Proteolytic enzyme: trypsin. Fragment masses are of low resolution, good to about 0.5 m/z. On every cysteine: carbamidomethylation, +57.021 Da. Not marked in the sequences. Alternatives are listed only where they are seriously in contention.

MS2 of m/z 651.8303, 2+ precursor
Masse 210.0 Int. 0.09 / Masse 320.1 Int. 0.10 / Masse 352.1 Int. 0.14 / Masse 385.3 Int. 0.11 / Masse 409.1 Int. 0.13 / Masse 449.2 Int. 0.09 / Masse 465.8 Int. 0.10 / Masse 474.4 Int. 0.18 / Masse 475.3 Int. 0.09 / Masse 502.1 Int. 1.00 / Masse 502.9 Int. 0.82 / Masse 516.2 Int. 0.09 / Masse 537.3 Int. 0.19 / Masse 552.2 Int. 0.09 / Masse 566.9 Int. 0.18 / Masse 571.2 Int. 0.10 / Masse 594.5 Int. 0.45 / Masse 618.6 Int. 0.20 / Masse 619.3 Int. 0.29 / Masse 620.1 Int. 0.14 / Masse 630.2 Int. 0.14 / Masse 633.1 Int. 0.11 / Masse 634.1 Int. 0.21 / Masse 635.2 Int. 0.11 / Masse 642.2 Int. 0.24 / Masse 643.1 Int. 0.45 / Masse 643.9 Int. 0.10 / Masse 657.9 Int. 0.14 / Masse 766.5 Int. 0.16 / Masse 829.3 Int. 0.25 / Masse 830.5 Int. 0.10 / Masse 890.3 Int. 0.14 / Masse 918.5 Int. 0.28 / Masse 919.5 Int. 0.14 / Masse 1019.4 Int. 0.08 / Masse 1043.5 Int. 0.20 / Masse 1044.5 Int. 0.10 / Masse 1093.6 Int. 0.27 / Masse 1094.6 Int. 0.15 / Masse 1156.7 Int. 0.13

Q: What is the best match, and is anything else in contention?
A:
- DRDEPTDTLIK (very strong)

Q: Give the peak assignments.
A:
  474.4 y4
  594.5 y10(2+)
  516.2 b4
  829.3 b7
  465.8 b8(2+)
  1043.5 b9
  1156.7 b10
  643.1 parent-H2O(2+)
  830.5 b7 13C
  1044.5 b9 13C

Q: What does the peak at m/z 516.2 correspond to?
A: m/z 516.2 represents b4, namely the first 4 residues (DRDE), charge 1+.